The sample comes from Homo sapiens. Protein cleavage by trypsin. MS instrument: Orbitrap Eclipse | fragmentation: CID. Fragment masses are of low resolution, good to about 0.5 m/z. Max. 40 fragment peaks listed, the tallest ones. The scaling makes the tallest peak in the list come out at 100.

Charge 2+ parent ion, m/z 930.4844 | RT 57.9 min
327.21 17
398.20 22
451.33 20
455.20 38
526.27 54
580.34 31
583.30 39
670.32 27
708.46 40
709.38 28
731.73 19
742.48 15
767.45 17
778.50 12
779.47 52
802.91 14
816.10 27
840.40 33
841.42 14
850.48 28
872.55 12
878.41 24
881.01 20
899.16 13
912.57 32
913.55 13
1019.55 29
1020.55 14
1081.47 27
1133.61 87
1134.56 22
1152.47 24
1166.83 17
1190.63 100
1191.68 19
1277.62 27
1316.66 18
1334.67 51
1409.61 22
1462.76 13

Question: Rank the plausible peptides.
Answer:
  [Acetyl]-AAAAAGAGSGPWAAQEK[TMTpro] [very strong]

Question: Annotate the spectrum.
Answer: 327.21 [b4] | 398.20 [b5] | 451.33 [y1] | 455.20 [b6] | 526.27 [b7] | 580.34 [y2] | 583.30 [b8] | 670.32 [b9] | 708.46 [y3] | 767.45 [y13^2] | 779.47 [y4] | 802.91 [y14^2] | 850.48 [y5] | 1019.55 [y6-NH3] | 1020.55 [y6-NH3 isotope] | 1081.47 [b13] | 1133.61 [y7] | 1152.47 [b14] | 1190.63 [y8] | 1191.68 [y8 isotope] | 1277.62 [y9] | 1316.66 [y10-H2O] | 1334.67 [y10] | 1409.61 [b16] | 1462.76 [y12]

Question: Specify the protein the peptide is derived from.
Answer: Vacuolar fusion protein CCZ1 homolog (CCZ1, P86791), residues 2 to 18.

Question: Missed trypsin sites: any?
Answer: No.

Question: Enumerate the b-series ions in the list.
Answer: b4, b5, b6, b7, b8, b9, b13, b14 and b16.

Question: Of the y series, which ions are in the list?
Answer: y1, y2, y3, y4, y5, y7, y8, y9, y10, y12, y13 and y14.